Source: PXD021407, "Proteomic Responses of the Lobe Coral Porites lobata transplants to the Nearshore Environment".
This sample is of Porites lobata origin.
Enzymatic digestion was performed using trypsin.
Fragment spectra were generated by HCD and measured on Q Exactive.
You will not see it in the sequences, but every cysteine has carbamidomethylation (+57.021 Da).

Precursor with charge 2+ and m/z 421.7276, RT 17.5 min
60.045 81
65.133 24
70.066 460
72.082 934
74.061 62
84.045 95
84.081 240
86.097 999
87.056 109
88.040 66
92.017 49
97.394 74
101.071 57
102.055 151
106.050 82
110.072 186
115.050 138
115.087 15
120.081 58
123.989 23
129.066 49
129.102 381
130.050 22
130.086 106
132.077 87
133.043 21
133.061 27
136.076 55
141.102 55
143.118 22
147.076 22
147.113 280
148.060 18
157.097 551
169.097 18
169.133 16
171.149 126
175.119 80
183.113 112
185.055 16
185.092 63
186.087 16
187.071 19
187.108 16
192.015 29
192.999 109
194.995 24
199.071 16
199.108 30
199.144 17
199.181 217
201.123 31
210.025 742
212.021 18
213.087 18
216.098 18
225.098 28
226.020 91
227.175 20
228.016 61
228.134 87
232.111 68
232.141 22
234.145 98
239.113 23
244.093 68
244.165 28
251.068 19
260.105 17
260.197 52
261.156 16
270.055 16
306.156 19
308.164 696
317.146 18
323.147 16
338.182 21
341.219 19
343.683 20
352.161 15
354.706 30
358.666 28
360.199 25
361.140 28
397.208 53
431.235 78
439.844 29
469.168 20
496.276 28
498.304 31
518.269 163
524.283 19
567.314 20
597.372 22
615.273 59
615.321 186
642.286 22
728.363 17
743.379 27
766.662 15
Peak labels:
mz,ion
60.05,imm(S)
70.07,imm(P)
72.08,imm(V)
84.05,imm(Q-NH3)
101.07,imm(Q)
129.10,a2
157.10,b2
175.12,y1
228.13,b3
232.14,y2
308.16,y6^2
343.68,y7^2
360.20,y3
431.24,y4
518.27,y5
615.32,y6
743.38,y8
Peptide matches:
- VGAPSAQGR: 0.99
Molecular formula: C34H59N13O12 | Calculated mass: 841.4406 Da | Intensity explained: 40% | Bonds covered: 8 of 8 | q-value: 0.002 | Protein: UV excision repair protein RAD23 (PLOB_00030970, A0ABN8MZD1) | Residues: 293-301